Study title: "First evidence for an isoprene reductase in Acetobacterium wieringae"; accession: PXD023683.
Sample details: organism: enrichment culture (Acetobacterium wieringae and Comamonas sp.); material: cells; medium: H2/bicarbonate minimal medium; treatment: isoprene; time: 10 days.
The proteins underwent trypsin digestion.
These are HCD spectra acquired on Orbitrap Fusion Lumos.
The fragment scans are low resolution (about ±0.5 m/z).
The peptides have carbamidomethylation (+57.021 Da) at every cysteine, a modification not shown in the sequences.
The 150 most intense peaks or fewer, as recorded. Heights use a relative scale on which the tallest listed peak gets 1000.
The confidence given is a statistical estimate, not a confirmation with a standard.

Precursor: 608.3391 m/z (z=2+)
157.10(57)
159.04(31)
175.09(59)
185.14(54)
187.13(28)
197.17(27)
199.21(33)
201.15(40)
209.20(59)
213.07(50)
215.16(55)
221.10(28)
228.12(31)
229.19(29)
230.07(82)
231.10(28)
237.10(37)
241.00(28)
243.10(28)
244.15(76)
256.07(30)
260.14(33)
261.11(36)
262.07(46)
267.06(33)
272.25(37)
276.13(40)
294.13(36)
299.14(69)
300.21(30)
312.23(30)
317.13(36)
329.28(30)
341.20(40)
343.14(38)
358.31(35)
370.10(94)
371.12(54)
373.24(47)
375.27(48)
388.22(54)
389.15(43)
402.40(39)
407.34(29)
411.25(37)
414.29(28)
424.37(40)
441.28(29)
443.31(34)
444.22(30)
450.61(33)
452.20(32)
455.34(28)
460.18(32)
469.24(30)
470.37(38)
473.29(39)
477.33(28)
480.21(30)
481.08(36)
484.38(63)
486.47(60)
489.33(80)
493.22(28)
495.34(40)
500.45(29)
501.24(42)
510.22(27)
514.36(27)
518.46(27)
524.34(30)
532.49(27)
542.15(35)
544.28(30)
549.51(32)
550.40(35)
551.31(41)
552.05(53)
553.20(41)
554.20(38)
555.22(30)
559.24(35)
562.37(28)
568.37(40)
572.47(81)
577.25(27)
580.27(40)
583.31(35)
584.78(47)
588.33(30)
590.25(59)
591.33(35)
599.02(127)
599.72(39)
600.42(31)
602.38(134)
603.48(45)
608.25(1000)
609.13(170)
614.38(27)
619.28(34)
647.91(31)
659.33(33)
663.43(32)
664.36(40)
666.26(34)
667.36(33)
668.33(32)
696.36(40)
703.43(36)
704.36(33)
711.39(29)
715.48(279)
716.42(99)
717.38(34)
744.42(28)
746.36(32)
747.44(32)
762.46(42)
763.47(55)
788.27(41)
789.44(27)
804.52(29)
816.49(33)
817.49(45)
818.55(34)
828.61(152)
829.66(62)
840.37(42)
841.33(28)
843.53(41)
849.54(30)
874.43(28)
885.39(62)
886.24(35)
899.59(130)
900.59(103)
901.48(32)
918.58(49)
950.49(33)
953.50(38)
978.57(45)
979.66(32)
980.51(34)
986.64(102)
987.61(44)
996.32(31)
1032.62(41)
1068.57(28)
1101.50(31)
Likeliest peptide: NDSAIILNVTR
Estimated probability: 0.99
Modified residues: none
Calculated mass: 1214.6619 Da
Intensity explained: 25%
Bonds covered: 9 of 10
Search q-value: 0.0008
Measured neutral mass: 1214.664 Da
Residues whose order the peaks leave open: N1-D2
Fragment annotation:
715.48 y6
828.61 y7
602.38 y5
899.59 y8
599.02 p-H2O++
986.64 y9
716.42 y6 13C
370.10 b4-H2O
230.07 b2
489.33 y4
299.14 b3-H2O
829.66 y7 13C
175.09 y1
157.10 y1-H2O
388.22 b4
213.07 b2-NH3
375.27 y3
603.48 y5 13C
987.61 y9 13C
501.24 b5
276.13 y2
317.13 b3
614.38 b6